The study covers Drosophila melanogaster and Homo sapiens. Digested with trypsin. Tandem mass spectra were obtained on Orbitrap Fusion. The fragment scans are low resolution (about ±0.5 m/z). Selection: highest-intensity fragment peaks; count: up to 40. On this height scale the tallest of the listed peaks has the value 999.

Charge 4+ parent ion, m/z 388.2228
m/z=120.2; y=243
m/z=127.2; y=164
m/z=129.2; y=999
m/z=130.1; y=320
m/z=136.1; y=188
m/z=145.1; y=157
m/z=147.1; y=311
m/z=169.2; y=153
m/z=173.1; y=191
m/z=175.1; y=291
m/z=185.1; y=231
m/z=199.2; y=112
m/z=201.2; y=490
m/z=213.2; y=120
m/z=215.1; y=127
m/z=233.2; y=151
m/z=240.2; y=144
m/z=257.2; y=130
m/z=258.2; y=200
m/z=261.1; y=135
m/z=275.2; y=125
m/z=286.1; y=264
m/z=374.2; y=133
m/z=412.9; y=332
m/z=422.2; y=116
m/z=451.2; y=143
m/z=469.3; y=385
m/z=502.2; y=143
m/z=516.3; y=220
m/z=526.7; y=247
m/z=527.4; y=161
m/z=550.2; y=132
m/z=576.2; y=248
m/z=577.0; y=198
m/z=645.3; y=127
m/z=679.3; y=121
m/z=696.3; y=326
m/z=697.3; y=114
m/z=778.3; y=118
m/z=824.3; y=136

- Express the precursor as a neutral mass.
  1548.862 Da, which is the difference m/z − 1.00728 multiplied by 4.

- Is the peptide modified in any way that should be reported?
  No, none to report.

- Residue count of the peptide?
  15 residues.

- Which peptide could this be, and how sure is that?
  IGDIVDIKGHGAVQK, near certain

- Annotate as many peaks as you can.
  y1 (147.1) | y2 (275.2) | y3 (374.2) | y5 (502.2) | y7 (696.3) | y8 (824.3) | y8++ (412.9) | y9++ (469.3) | y10++ (526.7) | y11++ (576.2) | b3 (286.1) | y1-H2O (129.2) | y2-H2O (257.2) | a3 or y2-NH3 (258.2) | y7 isotope (697.3)

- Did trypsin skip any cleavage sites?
  Number missed: 1, directly after K8.

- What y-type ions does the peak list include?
  y1, y2, y3, y5, y7, y8, y9, y10 and y11.

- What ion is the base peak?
  Peak at m/z 129.2, assigned y1-H2O: the last residue (K), charge 1+ after loss of water.

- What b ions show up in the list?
  b3.